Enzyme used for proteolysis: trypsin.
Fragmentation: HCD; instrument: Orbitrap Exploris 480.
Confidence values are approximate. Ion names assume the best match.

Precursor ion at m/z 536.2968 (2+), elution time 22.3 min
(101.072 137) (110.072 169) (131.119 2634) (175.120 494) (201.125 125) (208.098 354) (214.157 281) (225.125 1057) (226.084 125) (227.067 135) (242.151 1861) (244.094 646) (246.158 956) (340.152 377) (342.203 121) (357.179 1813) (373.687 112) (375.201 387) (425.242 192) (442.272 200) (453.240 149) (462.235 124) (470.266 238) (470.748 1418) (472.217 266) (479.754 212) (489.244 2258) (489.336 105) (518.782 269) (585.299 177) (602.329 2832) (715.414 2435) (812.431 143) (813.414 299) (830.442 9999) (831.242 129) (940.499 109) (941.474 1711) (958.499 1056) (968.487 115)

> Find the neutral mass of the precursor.
Neutral mass: 1070.579 Da; formula: (m/z − 1.00728) × 2.

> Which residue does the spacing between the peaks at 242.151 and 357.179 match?
Difference 115.028, in line with aspartate (D) (residue mass 115.027).

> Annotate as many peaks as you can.
y(1) +R	175.120
y(2) +A	246.158
y(3) +E	375.201
y(4) +N	489.244
y(5) +L	602.329
y(6) +L	715.414
y(7) +D	830.442
y(8) +Q	958.499
y(8)^2	479.754
b(2) +LQ	242.151
b(3) +D	357.179
b(4) +L	470.266
y(4)-NH3	472.217
y(5)-NH3	585.299
y(7)-H2O	812.431
y(7)-NH3	813.414
y(8)-NH3	941.474
y(8)-H2O^2	470.748
b(2)-NH3	225.125
b(3)-NH3	340.152
b(4)-NH3	453.240
a(2)	214.157
a(4)	442.272
internal QD	244.094
internal DLL	342.203
imm Q	101.072

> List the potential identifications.
#1 LQDLLNEAR (99%)